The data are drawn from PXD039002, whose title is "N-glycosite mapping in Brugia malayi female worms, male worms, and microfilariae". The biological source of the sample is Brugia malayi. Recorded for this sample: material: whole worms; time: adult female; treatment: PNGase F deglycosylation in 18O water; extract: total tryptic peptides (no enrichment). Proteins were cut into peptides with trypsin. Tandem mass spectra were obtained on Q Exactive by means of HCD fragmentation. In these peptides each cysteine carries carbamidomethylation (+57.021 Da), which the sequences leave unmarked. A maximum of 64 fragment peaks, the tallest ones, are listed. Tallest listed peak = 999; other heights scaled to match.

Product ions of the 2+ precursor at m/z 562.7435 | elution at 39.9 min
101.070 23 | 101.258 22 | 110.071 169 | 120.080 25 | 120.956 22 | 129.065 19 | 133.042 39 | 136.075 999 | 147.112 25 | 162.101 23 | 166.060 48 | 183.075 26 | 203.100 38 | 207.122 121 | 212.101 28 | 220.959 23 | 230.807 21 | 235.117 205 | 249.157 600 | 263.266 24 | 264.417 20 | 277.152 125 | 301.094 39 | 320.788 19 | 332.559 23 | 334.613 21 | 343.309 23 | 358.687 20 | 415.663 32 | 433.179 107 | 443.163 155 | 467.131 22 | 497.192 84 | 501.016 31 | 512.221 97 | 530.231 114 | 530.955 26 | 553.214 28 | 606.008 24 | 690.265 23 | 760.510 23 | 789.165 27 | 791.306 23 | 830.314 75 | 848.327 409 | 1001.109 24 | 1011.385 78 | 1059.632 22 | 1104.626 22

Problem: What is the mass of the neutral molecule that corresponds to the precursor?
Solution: Result 1123.472 Da; calc: (m/z − 1.00728) × 2.

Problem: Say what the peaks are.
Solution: {"136.075": "immonium Y", "249.157": "a_2", "848.327": "y_8", "235.117": "PH internal", "110.071": "immonium H", "277.152": "b_2", "207.122": "PH-28 internal", "530.231": "y_5", "433.179": "y_4", "497.192": "y_9-18^2", "1011.385": "y_9", "830.314": "y_8-18", "133.042": "immonium C(cam)", "415.663": "y_8-18^2", "791.306": "y_7", "690.265": "y_6"}

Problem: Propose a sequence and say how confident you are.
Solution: LYGTCPHGGY, probability 0.99

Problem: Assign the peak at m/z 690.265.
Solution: m/z: 690.265 | Ion: y_6 | Description: the last 6 residues (CPHGGY), charge 1+

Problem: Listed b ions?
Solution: b2.

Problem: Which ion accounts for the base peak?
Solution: m/z 136.075 = immonium Y; the immonium ion of tyrosine.